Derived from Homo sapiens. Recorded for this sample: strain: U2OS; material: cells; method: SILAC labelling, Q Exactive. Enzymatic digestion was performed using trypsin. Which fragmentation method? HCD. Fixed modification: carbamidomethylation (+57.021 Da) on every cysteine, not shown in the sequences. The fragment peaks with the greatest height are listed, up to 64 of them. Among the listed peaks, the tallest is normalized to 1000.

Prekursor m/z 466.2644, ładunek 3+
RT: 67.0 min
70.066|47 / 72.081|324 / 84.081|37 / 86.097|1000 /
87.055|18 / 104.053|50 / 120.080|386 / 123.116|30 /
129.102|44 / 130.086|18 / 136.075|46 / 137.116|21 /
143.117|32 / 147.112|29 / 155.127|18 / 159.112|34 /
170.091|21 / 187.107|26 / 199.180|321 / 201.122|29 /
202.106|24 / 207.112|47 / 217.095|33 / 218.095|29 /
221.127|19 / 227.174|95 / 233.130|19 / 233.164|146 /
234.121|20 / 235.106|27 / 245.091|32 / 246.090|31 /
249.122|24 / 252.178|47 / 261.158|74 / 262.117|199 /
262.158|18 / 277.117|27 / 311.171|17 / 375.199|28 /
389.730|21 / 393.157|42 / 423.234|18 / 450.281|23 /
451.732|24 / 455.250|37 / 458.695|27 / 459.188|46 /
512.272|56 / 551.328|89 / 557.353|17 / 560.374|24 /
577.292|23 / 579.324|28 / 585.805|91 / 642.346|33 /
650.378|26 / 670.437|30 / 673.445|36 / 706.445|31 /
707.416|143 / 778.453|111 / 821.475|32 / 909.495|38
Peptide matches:
  LLFNMAGVTFRK - almost certain
Mods: none; Chemical formula: C65H105N17O15S; Calculated monoisotopic mass: 1395.7697 Da; Share of listed intensity explained: 80%; Cleavages seen: 9 of 11; Protein: Deoxycytidylate deaminase (DCTD, P32321); Location: 143-154; Taxon: Homo sapiens
Identified fragments:
70.066|47 [?] / 72.081|324 [immonium V] / 84.081|37 [immonium K-NH3] / 86.097|1000 [immonium L/I] /
87.055|18 [immonium N] / 104.053|50 [immonium M] / 120.080|386 [immonium F] / 123.116|30 [?] /
129.102|44 [y(1)-H2O] / 130.086|18 [y(1)-NH3] / 136.075|46 [?] / 137.116|21 [?] /
143.117|32 [?] / 147.112|29 [y(1)] / 155.127|18 [?] / 159.112|34 [?] /
170.091|21 [?] / 187.107|26 [?] / 199.180|321 [a(2)] / 201.122|29 [internal VT] /
202.106|24 [?] / 207.112|47 [?] / 217.095|33 [?] / 218.095|29 [internal NM-CO] /
221.127|19 [internal TF-CO] / 227.174|95 [b(2)] / 233.130|19 [?] / 233.164|146 [internal LF-CO] /
234.121|20 [internal FN-CO] / 235.106|27 [?] / 245.091|32 [?] / 246.090|31 [internal NM] /
249.122|24 [internal TF] / 252.178|47 [?] / 261.158|74 [internal LF] / 262.117|199 [internal FN] /
262.158|18 [?] / 277.117|27 [?] / 311.171|17 [?] / 375.199|28 [internal LFN] /
389.730|21 [y(7)^2] / 393.157|42 [internal FNM] / 423.234|18 [?] / 450.281|23 [y(3)] /
451.732|24 [?] / 455.250|37 [y(8)^2] / 458.695|27 [?] / 459.188|46 [?] /
512.272|56 [y(9)^2] / 551.328|89 [y(4)] / 557.353|17 [?] / 560.374|24 [?] /
577.292|23 [y(10)-NH3^2] / 579.324|28 [?] / 585.805|91 [y(10)^2] / 642.346|33 [y(11)^2] /
650.378|26 [?] / 670.437|30 [?] / 673.445|36 [?] / 706.445|31 [?] /
707.416|143 [y(6)] / 778.453|111 [y(7)] / 821.475|32 [?] / 909.495|38 [y(8)]